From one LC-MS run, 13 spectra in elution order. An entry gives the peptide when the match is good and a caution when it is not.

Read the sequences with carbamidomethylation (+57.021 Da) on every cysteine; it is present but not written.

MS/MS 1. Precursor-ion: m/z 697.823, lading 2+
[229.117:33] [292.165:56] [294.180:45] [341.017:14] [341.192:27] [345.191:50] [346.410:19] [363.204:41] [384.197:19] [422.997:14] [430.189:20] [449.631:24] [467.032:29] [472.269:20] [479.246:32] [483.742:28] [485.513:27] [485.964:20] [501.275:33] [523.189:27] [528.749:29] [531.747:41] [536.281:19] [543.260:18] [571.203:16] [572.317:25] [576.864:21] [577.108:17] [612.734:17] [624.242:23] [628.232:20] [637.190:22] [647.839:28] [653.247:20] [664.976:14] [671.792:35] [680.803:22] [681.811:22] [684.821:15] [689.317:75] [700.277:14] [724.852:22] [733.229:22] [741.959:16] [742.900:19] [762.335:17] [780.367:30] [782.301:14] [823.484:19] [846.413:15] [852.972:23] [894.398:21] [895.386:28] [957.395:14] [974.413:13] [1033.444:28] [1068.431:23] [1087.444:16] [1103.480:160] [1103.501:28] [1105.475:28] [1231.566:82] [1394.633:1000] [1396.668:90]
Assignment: YKAHDEN(+0.98)NQFK, probability 0.90
Modifications: deamidation on N7; Calculated monoisotopic mass: 1393.6262 Da; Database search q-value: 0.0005; Order not fixed by the main ion series: E6-N7, N8-Q9, F10-K11
Fragment assignments:
1394.633  prec
1103.480  y9
1231.566  y10
689.317  prec-NH3++
292.165  b2
345.191  b3-H2O
294.180  y2
363.204  b3
780.367  y6
895.386  y7
430.189  b7++
536.281  y4
762.335  y6-H2O

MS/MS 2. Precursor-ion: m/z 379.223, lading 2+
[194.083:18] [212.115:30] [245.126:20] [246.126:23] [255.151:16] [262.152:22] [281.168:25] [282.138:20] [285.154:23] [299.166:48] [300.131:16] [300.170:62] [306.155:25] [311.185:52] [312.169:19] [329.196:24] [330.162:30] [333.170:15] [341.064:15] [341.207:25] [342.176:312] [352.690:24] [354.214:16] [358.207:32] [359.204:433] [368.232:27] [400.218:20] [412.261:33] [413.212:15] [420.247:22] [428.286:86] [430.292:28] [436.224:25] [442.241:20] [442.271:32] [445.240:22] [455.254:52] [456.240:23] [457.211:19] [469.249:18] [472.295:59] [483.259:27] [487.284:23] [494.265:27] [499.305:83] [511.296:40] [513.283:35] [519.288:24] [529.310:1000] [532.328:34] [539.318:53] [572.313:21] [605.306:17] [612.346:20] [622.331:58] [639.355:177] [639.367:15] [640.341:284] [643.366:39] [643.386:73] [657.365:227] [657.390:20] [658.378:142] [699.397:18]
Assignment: VQGLPSR isolated at M+1, probability 0.99
Modifications: none; Calculated monoisotopic mass: 755.4290 Da; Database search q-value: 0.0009; Order not fixed by the main ion series: S6-R7
Fragment assignments:
529.310  y5
359.204  y3
342.176  y3-NH3
640.341  y6-NH3
657.365  y6
639.355  y6-H2O
472.295  y4
455.254  y4-NH3
511.296  y5-H2O
285.154  b3
262.152  y2
245.126  y2-NH3

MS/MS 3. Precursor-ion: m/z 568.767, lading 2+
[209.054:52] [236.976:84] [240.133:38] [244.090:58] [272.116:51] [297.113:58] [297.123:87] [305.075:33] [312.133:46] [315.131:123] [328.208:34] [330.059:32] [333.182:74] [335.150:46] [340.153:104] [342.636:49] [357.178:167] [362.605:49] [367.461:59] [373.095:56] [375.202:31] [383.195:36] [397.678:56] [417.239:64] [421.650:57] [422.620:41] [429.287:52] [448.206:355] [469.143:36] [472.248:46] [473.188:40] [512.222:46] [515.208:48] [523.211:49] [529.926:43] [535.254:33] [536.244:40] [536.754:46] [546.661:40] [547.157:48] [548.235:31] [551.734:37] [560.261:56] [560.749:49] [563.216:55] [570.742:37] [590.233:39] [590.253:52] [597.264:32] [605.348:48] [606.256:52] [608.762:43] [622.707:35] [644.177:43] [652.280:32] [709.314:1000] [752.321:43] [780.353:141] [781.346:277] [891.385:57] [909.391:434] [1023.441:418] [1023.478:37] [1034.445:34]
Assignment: INEAGGFN(+0.98)GEK, probability 0.98
Modifications: deamidation on N8; Calculated monoisotopic mass: 1135.5146 Da; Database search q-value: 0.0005; Order not fixed by the main ion series: G5-F7, G9-K11
Fragment assignments:
709.314  y7
909.391  y9
1023.441  y10
448.206  y4
357.178  b3
780.353  y8
315.131  int(NEA)
340.153  b3-NH3
333.182  y3
891.385  y9-H2O
560.261  prec-NH3++
512.222  y10++

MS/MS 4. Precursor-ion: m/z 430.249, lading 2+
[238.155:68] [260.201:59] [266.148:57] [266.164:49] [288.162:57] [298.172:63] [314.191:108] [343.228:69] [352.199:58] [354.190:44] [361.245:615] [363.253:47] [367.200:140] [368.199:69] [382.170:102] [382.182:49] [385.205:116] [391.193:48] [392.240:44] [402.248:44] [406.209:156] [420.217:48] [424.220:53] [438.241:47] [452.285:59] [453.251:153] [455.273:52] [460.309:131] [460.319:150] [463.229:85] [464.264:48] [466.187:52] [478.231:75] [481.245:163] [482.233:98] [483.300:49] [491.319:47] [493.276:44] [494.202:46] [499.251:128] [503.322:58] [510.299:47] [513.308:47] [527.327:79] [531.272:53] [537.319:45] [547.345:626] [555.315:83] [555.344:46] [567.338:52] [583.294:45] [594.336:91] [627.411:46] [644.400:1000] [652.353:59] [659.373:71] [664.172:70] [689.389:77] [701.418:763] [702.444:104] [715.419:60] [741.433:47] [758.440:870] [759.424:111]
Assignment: TGGPSVTIK, probability 0.99
Modifications: none; Calculated monoisotopic mass: 858.4811 Da; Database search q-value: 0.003; Order not fixed by the main ion series: T7-K9
Fragment assignments:
644.400  y6
758.440  y8
701.418  y7
547.345  y5
361.245  y3
481.245  b6-H2O
460.309  y4
499.251  b6
314.191  y6-NH3++
382.170  b5-H2O

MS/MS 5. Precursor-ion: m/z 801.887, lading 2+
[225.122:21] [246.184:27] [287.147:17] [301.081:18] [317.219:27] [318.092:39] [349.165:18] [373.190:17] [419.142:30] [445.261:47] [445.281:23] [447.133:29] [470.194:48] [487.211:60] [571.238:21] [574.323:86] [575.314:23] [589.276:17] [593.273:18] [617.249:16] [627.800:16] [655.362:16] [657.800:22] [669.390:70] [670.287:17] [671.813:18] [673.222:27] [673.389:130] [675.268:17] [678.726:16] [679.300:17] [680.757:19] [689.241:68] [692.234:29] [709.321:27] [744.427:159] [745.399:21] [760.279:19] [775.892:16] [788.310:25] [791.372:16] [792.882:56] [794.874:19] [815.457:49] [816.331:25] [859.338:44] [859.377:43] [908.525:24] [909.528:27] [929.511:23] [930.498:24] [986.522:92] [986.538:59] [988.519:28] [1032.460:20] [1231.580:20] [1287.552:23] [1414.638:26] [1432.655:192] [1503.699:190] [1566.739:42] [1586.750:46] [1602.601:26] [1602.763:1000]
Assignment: VAN(+0.98)SDEGNAAVEQAVK, probability 0.75 / other, probability 0.25
Fragment assignments:
1602.763  prec
1432.655  y14
1503.699  y15
744.427  y7
673.389  y6
986.522  y10
574.323  y5
792.882  prec-H2O++
815.457  y8
470.194  b5-H2O
859.338  b9
318.092  int(N(+0.98)SD)
246.184  y2
317.219  y3
1414.638  y14-H2O
788.310  b8
445.281  y4
929.511  y9
617.249  b6

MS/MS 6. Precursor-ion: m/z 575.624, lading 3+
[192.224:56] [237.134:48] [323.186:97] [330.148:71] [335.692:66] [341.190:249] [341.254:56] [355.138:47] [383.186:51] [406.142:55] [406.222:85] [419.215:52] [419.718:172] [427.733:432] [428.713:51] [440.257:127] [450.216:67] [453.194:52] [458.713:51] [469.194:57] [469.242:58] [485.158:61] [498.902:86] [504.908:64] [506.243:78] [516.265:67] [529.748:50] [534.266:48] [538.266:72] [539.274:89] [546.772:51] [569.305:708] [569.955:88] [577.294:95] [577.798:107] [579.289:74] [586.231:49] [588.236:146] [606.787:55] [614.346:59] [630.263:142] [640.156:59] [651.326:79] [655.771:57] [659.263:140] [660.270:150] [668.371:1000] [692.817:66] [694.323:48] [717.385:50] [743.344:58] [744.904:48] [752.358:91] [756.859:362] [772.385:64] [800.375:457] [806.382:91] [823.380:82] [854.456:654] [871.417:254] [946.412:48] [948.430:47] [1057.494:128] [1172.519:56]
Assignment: IVKGDN(+0.98)GDAWVEVHGK, probability 0.95
Modifications: deamidation on N6; Calculated monoisotopic mass: 1723.8529 Da; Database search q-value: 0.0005; Order not fixed by the main ion series: G4-D5, N6-D8, H14-K16
Fragment assignments:
668.371  y6
569.305  y5
854.456  y7
800.375  b8
427.733  y7++
756.859  y14++
871.417  b9
341.190  y3
1057.494  b10
440.257  y4
752.358  b14-H2O++
806.382  y15++
569.955  prec-NH3+++
692.817  y13++
504.908  y14+++
772.385  a8
341.254  b3
606.787  y11++
419.215  y7-NH3++
237.134  int(VH)

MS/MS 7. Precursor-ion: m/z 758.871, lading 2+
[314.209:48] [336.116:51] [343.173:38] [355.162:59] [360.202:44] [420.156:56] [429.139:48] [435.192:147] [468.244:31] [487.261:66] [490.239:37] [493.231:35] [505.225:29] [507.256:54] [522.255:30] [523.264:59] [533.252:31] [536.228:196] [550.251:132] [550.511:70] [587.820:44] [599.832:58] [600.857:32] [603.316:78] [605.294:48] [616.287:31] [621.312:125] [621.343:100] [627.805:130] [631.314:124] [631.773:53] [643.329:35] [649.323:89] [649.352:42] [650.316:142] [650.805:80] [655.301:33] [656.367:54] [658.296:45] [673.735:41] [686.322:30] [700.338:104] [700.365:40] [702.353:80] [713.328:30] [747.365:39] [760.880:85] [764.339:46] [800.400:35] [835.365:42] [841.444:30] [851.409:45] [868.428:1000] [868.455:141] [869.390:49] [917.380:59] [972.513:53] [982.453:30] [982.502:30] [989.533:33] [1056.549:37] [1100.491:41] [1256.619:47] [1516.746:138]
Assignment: VYGDTIPAPQN(+0.98)GQR, probability 0.65 / other, probability 0.35
Fragment assignments:
868.428  y8
536.228  b5
435.192  b4
1516.746  prec
627.805  y12++
631.314  b6-H2O
700.338  y6
649.323  b6
851.409  y8-NH3
360.202  y3
343.173  y3-NH3

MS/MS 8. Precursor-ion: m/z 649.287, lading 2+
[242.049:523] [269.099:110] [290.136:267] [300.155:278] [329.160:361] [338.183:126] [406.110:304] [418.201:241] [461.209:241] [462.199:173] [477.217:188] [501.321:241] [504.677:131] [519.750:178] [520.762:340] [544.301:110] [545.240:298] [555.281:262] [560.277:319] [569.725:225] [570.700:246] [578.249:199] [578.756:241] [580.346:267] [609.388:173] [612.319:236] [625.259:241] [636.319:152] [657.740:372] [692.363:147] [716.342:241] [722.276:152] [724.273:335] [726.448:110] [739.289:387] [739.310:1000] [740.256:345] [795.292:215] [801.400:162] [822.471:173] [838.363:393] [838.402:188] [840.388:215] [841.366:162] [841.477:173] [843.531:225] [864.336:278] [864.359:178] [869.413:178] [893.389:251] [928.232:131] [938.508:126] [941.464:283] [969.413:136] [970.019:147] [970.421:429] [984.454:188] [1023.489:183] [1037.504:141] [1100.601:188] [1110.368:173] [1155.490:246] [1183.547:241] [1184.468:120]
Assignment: AAWMVNN(+0.98)GYDR, probability 0.80 / other, probability 0.20
Fragment assignments:
838.363  y7
329.160  b3
1155.490  y9
578.756  y9++ isotope
625.259  y5
578.249  y9++
722.276  y6-NH3
969.413  y8

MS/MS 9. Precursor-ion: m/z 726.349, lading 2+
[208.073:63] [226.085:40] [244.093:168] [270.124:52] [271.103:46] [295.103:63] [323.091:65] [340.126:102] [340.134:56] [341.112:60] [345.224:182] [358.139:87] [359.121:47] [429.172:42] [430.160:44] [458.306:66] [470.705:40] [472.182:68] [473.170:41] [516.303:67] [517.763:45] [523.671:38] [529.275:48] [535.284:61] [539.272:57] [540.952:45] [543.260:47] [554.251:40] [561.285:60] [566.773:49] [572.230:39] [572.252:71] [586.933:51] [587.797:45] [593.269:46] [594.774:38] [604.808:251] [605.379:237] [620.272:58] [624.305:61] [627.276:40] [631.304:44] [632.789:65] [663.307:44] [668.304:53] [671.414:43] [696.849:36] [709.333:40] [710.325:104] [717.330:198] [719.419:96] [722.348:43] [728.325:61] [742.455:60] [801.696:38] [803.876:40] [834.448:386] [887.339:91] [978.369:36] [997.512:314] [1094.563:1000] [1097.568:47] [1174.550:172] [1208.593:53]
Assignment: ENNPYN(+0.98)NFIAVR, probability 0.95 / ENNPYNN(+0.98)FIAVR, probability 0.05
Too few site-determining ions to place the modification firmly.
Modifications: deamidation on N6; Calculated monoisotopic mass: 1450.6841 Da; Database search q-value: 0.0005; Order not fixed by the main ion series: E1-N2, A10-R12
Fragment assignments for the leading candidate:
1094.563  y9
834.448  y7
997.512  y8
604.808  y10++
605.379  y5
345.224  y3
244.093  b2
340.126  b3-H2O
719.419  y6
358.139  b3
458.306  y4
341.112  b3-NH3
539.272  y9-NH3++
226.085  b2-H2O

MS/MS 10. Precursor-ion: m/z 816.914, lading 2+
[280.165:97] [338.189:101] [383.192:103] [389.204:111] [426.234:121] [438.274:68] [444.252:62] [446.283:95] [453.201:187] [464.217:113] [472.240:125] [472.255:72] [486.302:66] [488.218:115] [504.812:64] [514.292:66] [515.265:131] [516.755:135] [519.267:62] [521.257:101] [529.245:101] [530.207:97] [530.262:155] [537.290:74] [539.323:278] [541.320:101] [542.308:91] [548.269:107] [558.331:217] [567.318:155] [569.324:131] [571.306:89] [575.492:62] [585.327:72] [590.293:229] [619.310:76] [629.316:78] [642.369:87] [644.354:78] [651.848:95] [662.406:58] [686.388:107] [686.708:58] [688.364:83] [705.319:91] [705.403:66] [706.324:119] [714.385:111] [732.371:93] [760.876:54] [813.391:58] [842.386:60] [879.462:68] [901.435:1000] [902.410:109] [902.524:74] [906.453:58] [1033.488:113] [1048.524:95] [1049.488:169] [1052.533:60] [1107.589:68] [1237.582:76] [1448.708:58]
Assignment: LAEGTLFPVN(+0.98)QTADR, probability 0.90
Modifications: deamidation on N10; Calculated monoisotopic mass: 1631.8155 Da; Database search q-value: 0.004; Order not fixed by the main ion series: L1-A2, E3-T5, P8-V9, Q11-R15
Fragment assignments:
901.435  y8
590.293  y5
567.318  b6-H2O
472.240  b5
714.385  b7-H2O
705.319  y6
585.327  b6
1448.708  y13

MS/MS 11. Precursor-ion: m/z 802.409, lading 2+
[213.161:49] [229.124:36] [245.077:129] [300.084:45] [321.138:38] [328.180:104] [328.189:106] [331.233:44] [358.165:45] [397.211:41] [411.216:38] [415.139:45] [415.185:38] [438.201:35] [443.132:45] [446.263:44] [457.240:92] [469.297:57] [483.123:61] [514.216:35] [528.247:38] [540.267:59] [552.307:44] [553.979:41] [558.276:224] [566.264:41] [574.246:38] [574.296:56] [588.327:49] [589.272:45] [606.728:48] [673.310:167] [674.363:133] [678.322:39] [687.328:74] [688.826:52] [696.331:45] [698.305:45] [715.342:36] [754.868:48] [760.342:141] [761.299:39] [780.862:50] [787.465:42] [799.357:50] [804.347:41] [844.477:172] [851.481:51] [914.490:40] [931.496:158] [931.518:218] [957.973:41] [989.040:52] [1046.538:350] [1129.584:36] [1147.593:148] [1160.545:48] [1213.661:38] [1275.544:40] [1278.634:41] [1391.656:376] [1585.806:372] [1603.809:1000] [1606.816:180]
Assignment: VLDETDSGLDIDALK, probability 0.99
Modifications: none; Calculated monoisotopic mass: 1602.7988 Da; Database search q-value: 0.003; Order not fixed by the main ion series: V1-L2, D10-I11, A13-K15
Fragment assignments:
1603.809  prec
1391.656  y13
1046.538  y10
558.276  b5
931.518  y9
844.477  y8
673.310  b6
1147.593  y11
760.342  b7
674.363  y6
245.077  int(DE)
328.189  b3
687.328  y13-H2O++
540.267  b5-H2O
574.296  y11++
799.357  b8-H2O
213.161  b2
696.331  y13++
358.165  int(LDE)
331.233  y3
446.263  y4
787.465  y7
914.490  y9-NH3
415.185  int(DIDA)
1129.584  y11-H2O

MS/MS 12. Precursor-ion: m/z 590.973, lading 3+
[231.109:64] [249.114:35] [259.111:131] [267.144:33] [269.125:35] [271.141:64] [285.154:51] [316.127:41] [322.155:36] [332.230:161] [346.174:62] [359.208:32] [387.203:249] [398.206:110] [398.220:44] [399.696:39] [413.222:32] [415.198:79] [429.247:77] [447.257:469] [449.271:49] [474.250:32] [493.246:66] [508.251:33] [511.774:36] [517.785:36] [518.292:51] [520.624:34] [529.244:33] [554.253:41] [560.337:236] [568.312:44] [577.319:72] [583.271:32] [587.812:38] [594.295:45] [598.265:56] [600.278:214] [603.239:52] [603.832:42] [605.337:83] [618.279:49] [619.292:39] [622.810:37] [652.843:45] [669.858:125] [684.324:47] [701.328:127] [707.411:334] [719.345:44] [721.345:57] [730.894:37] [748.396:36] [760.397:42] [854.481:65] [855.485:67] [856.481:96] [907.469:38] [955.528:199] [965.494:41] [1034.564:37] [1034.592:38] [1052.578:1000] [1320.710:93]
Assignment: EFGVNATPTFFIN(+0.98)GKK, probability 0.98
Modifications: deamidation on N13; Calculated monoisotopic mass: 1769.8988 Da; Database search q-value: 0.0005; Order not fixed by the main ion series: E1-V4, N5-A6, G14-K16
Fragment assignments:
1052.578  y9
447.257  y4
707.411  y6
560.337  y5
600.278  b6-H2O
955.528  y8
332.230  y3
259.111  b2-H2O
701.328  b7-H2O
669.858  y12++
1320.710  y12-H2O
415.198  b4-H2O
429.247  y4-H2O
577.319  y10++
855.485  y7 isotope
493.246  int(PTFF)
854.481  y7
271.141  int(GVN)
346.174  int(PTF)
285.154  int(VNA)
719.345  b7
568.312  y10-H2O++
603.832  y11-H2O++
316.127  b3-H2O
1034.564  y9-H2O
517.785  y9-H2O++
529.244  b5-H2O

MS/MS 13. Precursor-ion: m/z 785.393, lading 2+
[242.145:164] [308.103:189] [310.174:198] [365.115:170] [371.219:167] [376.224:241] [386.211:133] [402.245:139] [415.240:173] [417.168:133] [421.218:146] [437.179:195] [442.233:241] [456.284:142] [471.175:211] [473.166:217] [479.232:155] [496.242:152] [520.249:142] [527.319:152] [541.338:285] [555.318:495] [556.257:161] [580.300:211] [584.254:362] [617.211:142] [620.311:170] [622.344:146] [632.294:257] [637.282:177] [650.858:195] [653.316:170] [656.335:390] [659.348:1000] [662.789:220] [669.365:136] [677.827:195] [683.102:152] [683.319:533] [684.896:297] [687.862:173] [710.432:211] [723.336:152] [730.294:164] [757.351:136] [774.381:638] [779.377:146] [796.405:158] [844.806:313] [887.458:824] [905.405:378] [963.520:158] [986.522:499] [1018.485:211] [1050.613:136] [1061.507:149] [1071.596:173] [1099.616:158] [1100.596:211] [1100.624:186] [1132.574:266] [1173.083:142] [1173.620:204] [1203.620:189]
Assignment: FCYLVLDN(+0.98)GQALR, probability 0.65 / FCYLVLDNGQ(+0.98)ALR, probability 0.15 / other, probability 0.20
Too few site-determining ions to place the modification firmly.
Fragment assignments for the leading candidate:
659.348  y6
887.458  y8
774.381  y7
683.319  b5
986.522  y9
584.254  b4
376.224  int(YLV)
471.175  b3
308.103  b2
1100.624  y10 isotope
556.257  a4
796.405  b6
1099.616  y10
757.351  y7-NH3

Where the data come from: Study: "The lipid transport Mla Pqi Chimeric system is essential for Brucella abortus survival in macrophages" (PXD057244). Sampled organism(s): Brucella abortus. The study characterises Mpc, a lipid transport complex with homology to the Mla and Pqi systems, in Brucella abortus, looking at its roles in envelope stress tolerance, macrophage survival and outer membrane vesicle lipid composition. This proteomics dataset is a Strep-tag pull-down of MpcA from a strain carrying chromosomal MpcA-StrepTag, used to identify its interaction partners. Cells lysed with DDM buffer and sonicated; avidin blocking; MpcA-StrepTag affinity purification on MagStrep XT beads; FASP tryptic digestion; LC-MS/MS on a timsTOF Pro. Sample conditions: material: cell lysate; extract: Strep-tag affinity pull-down of MpcA (MagStrep XT beads). Peptides were generated by digestion with trypsin. What were the spectra measured on? timsTOF Pro.